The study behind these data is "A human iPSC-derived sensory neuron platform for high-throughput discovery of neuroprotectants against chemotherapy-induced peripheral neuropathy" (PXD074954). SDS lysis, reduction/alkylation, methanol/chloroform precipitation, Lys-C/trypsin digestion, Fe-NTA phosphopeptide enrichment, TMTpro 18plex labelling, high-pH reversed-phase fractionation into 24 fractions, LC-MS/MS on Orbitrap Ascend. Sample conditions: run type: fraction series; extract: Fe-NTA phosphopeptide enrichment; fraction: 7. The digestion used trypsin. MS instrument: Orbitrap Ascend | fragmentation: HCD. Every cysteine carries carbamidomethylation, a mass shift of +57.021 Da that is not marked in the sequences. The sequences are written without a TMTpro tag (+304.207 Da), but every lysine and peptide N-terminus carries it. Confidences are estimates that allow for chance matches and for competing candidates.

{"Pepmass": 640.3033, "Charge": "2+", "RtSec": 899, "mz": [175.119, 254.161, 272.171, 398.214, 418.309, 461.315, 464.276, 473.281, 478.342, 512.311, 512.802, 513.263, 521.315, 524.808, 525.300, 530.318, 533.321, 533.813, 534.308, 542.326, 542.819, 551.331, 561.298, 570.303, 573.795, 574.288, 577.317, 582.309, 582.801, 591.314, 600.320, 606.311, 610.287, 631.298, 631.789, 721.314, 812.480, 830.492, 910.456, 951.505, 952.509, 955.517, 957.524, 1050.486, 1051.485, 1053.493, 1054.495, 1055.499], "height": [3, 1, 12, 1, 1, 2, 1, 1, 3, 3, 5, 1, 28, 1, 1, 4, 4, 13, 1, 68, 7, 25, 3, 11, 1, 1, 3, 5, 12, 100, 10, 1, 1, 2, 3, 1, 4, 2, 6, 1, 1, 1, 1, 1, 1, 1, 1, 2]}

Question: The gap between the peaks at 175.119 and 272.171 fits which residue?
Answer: The distance between the peaks is 97.052, which fits the residue mass of proline (P), 97.053.

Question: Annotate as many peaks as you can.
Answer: 175.119 y1 | 272.171 y2 | 461.315 b1 | 254.161 y2-H2O | 398.214 y4-H3PO4 | 721.314 y6-H3PO4 | 910.456 b5-H3PO4 | 600.320 a2 | 591.314 prec-H3PO4²⁺ | 631.298 prec-H2O²⁺ | 631.789 prec-NH3²⁺

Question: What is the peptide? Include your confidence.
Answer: RS[Phospho]RGS[Phospho]PR
Chance of being right: 99%

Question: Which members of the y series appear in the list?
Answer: y1 and y2.